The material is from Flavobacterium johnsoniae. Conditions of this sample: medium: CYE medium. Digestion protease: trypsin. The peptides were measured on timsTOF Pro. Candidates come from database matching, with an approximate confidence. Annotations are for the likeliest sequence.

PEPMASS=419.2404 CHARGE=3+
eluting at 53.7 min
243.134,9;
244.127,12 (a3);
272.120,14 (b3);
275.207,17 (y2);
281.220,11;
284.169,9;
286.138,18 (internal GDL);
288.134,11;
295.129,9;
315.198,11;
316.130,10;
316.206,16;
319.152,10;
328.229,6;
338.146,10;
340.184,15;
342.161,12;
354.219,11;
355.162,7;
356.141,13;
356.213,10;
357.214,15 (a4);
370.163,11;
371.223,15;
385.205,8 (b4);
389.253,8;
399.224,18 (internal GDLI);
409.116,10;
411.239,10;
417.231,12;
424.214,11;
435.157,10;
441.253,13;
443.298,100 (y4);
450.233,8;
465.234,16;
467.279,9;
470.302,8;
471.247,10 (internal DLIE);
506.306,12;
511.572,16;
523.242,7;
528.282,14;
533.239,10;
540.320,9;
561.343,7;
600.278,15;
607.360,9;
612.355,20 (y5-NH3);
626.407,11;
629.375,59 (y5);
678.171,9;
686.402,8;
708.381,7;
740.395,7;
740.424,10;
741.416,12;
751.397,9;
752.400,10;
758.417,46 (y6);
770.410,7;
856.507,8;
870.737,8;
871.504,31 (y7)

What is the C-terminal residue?
Lysine, K.

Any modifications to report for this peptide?
No, none.

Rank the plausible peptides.
VGDLIEWPAKK
Chance of being right: 0.99
Could also be: none in contention